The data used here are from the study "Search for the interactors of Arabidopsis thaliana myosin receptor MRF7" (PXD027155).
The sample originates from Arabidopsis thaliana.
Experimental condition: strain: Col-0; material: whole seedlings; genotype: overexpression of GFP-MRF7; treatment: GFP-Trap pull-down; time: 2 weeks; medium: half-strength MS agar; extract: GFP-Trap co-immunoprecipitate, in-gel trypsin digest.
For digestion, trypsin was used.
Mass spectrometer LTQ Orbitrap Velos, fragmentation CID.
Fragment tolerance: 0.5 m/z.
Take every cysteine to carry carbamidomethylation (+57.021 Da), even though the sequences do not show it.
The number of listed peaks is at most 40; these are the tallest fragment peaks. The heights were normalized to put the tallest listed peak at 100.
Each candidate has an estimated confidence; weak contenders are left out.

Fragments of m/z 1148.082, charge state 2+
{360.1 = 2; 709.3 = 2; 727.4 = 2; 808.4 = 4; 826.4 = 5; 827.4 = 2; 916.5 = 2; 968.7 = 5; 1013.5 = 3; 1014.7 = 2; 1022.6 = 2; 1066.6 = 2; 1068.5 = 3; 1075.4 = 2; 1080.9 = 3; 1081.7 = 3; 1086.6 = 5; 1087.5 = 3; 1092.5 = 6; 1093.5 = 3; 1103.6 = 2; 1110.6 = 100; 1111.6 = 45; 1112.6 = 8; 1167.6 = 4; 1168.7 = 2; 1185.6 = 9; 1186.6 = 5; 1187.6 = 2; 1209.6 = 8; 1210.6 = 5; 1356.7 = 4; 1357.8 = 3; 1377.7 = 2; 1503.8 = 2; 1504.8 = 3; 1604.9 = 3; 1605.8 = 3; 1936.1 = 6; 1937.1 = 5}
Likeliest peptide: M[Oxidation]LVPYATFFVPPGTGGGGGGTPAK
ID confidence: highly likely
Modifications: oxidation on M1 | Chemical formula: C106H159N25O30S | Calculated mass: 2294.1405 Da | Intensity explained: 84% | Bonds covered: 8 of 23 | Peptide ends: one end was not made by the enzyme | Order not shown by the fragments: M1-V3, P4-A6, G13-K24
What each peak is: 1110.6 is y(14), 1111.6 is y(14) iso1, 1185.6 is b(10), 1209.6 is y(15), 1936.1 is y(21), 1092.5 is y(14)-H2O, 1186.6 is b(10) iso1, 1086.6 is b(9), 968.7 is y(21)²⁺, 1210.6 is y(15) iso1, 1937.1 is y(21) iso1, 1356.7 is y(16), 1167.6 is b(10)-H2O, 1087.5 is b(9) iso1, 1357.8 is y(16) iso1, 1068.5 is b(9)-H2O, 1013.5 is y(13), 1604.9 is y(18), 1605.8 is y(18) iso1, 1504.8 is y(17) iso1, 1503.8 is y(17), 1168.7 is b(10)-H2O iso1, 1014.7 is y(13) iso1, 360.1 is b(3), 916.5 is y(12)